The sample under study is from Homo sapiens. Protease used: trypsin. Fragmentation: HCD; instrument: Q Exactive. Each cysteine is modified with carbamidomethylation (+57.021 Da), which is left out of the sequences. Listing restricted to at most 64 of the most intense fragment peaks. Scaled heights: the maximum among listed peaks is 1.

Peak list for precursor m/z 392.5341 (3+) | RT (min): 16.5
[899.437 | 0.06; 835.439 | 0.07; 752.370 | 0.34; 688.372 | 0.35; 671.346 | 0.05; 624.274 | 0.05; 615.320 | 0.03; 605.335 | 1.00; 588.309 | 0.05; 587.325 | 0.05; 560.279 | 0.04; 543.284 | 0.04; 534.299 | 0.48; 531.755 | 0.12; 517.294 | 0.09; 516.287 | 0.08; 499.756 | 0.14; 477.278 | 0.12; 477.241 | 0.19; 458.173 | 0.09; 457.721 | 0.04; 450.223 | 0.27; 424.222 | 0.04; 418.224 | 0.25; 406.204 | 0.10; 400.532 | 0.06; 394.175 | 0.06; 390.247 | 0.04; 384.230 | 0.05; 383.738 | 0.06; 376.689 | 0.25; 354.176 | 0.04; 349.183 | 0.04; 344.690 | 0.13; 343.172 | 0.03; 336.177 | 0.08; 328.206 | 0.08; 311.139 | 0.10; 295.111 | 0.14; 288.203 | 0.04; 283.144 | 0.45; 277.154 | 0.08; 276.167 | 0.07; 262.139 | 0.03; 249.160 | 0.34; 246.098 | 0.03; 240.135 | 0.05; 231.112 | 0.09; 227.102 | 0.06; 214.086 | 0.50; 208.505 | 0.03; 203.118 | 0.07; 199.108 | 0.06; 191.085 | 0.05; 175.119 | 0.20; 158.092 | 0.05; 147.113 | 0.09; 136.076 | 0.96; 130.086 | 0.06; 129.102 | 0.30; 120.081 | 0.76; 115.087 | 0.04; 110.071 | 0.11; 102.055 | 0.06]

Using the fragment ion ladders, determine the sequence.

For precursor m/z 392.5341 and charge 3+: neutral mass 1174.580 Da.

y ions: C-terminus first, starting mass water plus a proton (19.018):
y1 147.113: +128.095 = K
y3 390.247: +243.134 = a gap that may be D + K, or R + S (this step gives no order)
y4 477.278: +87.031 = S
y5 534.299: +57.021 = G
y6 605.335: +71.036 = A
y7 752.370: +147.035 = M(+15.99)
y8 899.437: +147.067 = F
From: last y ion; to: whole peptide (MH+); difference: 276.15 = a gap that may be L/I + Y (this step gives no order)

b ions, from the N-terminus, starting at a proton (1.007):
b2 277.154: +276.147 = a gap that may be L/I + Y (this step gives no order)
b3 424.222: +147.068 = F

From these steps alone: <276.147>FM[Oxidation]AGS<243.134>K.

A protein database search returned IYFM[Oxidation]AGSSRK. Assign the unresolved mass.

276.147 Da is IY, whose residues add up to 276.147.
243.134 Da is SR, whose residues add up to 243.133.
Calculated mass 1174.580 Da; observed 1174.580 Da.

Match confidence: 99%
Fragment ions: 605.335 [y6]; 136.076 [Imm-Y]; 120.081 [Imm-F]; 534.299 [y5]; 283.144 [int YF-CO]; 688.372 [y7-CH4SO]; 249.160 [a2]; 752.370 [y7]; 129.102 [y1-H2O]; 450.223 [y8++]; 376.689 [y7++]; 418.224 [y8-CH4SO++]; 499.756 [y9-CH4SO++]; 295.111 [int FM[Oxidation]]; 344.690 [y7-CH4SO++]; 477.278 [y4]; 531.755 [y9++]; 311.139 [int YF]; 458.173 [int YFM[Oxidation]]; 147.113 [y1]; 516.287 [y5-H2O]; 277.154 [b2]; 835.439 [y8-CH4SO]; 130.086 [y1-NH3]; 899.437 [y8]; 588.309 [y6-NH3]; 587.325 [y6-H2O]; 424.222 [b3]; 390.247 [y3]